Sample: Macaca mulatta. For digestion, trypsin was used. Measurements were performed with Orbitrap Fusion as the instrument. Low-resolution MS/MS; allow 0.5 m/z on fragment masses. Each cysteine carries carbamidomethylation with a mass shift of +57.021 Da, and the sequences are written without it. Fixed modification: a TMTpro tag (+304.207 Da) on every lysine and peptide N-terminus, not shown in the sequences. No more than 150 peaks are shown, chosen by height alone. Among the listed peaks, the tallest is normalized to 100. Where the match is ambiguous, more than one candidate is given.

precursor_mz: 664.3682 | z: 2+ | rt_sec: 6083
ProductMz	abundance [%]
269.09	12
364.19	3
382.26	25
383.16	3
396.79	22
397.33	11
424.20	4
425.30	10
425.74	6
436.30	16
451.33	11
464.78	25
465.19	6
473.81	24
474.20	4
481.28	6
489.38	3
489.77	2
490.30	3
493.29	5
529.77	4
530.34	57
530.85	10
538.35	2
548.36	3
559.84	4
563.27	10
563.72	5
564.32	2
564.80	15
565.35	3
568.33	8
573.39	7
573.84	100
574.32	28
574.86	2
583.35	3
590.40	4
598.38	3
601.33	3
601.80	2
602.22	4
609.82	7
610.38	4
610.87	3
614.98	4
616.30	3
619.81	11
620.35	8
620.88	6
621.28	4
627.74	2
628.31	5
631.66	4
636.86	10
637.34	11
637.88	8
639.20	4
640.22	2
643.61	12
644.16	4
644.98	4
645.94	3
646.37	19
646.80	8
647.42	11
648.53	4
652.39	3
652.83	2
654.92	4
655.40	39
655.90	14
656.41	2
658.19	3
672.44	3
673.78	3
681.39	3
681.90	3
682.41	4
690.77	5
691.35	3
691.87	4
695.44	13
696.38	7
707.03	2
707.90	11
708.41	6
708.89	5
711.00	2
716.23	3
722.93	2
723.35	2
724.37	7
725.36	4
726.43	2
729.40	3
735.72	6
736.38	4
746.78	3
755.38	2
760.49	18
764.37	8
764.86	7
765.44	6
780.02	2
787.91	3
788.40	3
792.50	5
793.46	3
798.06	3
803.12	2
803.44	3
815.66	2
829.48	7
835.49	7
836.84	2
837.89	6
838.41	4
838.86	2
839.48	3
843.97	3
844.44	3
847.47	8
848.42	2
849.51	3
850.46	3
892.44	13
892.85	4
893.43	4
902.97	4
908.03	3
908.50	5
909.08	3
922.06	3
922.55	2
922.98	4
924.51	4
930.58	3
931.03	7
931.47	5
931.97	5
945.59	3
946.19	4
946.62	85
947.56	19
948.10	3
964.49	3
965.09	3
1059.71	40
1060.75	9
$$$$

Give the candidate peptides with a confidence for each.
MGPGLSVLSY
Estimated confidence: high

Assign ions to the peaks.
b7 (946.62), b8 (1059.71), p-H2O 2+ (655.40), y3 (382.26), b7 isotope (947.56), b5 (760.49), b1 (436.30), y9 (892.44), y2 (269.09), b4 (647.42), b8 isotope (1060.75), b6 (847.47), y5 (568.33), b6-H2O (829.48), y8 (835.49), y4 (481.28), b2 (493.29), b3 (590.40), b4 isotope (648.53), y6 (681.39), y3 isotope (383.16), b6 isotope (848.42)

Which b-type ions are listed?
b1, b2, b3, b4, b5, b6, b7 and b8.

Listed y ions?
y2, y3, y4, y5, y6, y8 and y9.

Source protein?
CD177 molecule (CD177, F7H098), residues 115 to 124; it is shared, with other genes numbering 1.